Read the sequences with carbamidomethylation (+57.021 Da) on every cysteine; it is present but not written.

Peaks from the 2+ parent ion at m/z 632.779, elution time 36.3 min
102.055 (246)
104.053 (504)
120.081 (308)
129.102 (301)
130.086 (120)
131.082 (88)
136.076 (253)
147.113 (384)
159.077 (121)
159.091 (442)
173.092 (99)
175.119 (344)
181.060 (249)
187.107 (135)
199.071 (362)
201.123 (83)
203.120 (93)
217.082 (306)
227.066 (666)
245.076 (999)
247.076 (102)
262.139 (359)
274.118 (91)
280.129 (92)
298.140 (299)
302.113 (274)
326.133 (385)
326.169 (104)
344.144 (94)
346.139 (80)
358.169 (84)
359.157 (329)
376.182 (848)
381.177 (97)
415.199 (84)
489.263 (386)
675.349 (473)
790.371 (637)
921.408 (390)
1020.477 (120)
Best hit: EDVMDWINDK, near certain
Monoisotopic mass: 1263.5442 Da
Share of listed intensity explained: 75%
From protein: Spectrin alpha chain, non-erythrocytic 1 (SPTAN1, Q13813)
Taxon: Homo sapiens
Measured neutral mass: 1263.543 Da
Residues the ladder does not order: E1-D2
Annotation:
ion	m/z
b2	245.076
y3	376.182
b2-H2O	227.066
y6	790.371
immonium M	104.053
y5	675.349
immonium W	159.091
y7	921.408
y4	489.263
b3-H2O	326.133
y1	147.113
y2	262.139
y3-NH3	359.157
a2	217.082
y1-H2O	129.102
internal DW	302.113
a1	102.055
y8	1020.477
y1-NH3	130.086
internal MD	247.076
b3	344.144
internal DW-CO	274.118
internal DWI	415.199
y3-H2O	358.169

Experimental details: Source species: Homo sapiens. Conditions of this sample: run type: fraction series; material: post-mortem brain tissue; clinical group: dementia; fraction: ERLIC fraction 15. The peptide ions were fragmented by HCD.